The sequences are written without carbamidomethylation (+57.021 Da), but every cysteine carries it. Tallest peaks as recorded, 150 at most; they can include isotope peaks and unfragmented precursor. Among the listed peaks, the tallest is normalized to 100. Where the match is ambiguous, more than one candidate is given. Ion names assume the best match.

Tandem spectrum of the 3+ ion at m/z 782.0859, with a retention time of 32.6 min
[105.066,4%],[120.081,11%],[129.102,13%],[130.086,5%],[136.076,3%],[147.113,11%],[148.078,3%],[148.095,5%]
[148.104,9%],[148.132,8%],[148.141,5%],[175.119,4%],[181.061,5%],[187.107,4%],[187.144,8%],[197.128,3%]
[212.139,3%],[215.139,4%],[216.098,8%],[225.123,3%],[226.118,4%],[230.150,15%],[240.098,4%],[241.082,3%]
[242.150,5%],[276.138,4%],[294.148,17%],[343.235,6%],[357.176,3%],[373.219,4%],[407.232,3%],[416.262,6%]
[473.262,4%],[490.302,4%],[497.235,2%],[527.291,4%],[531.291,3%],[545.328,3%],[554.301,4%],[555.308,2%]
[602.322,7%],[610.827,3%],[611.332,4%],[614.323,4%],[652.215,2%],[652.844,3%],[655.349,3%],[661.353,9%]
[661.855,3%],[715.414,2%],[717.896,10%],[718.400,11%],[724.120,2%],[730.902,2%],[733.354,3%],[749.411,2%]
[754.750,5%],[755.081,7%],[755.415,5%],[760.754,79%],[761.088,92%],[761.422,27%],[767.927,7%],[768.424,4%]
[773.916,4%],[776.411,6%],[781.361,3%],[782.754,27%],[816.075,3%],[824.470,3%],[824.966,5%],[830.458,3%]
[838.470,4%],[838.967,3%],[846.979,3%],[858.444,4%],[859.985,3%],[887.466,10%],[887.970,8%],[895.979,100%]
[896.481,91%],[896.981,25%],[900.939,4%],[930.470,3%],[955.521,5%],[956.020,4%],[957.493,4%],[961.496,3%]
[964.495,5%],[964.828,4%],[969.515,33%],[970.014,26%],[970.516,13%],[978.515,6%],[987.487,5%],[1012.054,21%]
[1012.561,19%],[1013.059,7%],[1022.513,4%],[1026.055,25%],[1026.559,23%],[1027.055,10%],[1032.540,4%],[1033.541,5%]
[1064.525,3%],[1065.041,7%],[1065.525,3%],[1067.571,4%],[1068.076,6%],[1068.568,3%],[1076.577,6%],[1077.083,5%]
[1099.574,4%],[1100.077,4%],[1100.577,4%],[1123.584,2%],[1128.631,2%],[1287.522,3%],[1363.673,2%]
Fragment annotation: [(147.11, "y1"), (294.15, "y2"), (407.23, "y3"), (554.30, "y4"), (614.32, "b5"), (610.83, "b10^2"), (661.35, "b11^2"), (717.90, "b12^2"), (838.47, "b14^2"), (895.98, "b15^2"), (969.52, "b16^2"), (1026.06, "b17^2"), (1099.57, "b18^2"), (129.10, "y1-18"), (130.09, "y1-17"), (230.15, "y2-64"), (276.14, "y2-18"), (343.24, "y3-64"), (490.30, "y4-64"), (120.08, "b2-17^2"), (978.52, "b8-17"), (652.84, "b11-17^2"), (887.47, "b15-17^2"), (760.75, "prec-64^3"), (776.41, "prec-17^3"), (187.14, "internal TL-28"), (197.13, "internal TL-18"), (215.14, "internal TL"), (226.12, "internal PQ"), (242.15, "internal LQ"), (357.18, "internal QLD"), (555.31, "y4 isotope"), (611.33, "b10^2 isotope"), (661.86, "b11^2 isotope"), (718.40, "b12^2 isotope"), (761.09, "prec-64^3 isotope"), (761.42, "prec-64^3 2nd isotope"), (838.97, "b14^2 isotope"), (887.97, "b15-17^2 isotope"), (896.48, "b15^2 isotope"), (896.98, "b15^2 2nd isotope"), (970.01, "b16^2 isotope"), (970.52, "b16^2 2nd isotope"), (1026.56, "b17^2 isotope"), (1027.06, "b17^2 2nd isotope"), (1100.08, "b18^2 isotope"), (1100.58, "b18^2 2nd isotope")]
Candidate: RVQTERPQPQTLQLDFLM(+15.99)K, secure, 99%
Mods: oxidation on M18
Molecular formula: C102H170N30O31S
Monoisotopic mass: 2343.2369 Da
Taxon: Homo sapiens
Measured neutral mass: 2343.236 Da
Order not shown by the fragments: R1-E5, R6-Q10, Q13-L14

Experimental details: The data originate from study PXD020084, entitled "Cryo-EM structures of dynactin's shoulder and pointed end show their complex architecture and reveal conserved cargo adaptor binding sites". The sample under study is from Homo sapiens. Sample conditions: run type: fraction series; material: purified dynactin complex from brain; treatment: BS3 crosslinking; dose: 1.5 mM BS3; time: 2 hours crosslinking at 4 °C; extract: peptide size exclusion crosslink enrichment; fraction: SEC fraction 10. Proteins were digested with trypsin. MS/MS acquired on Orbitrap Fusion Lumos.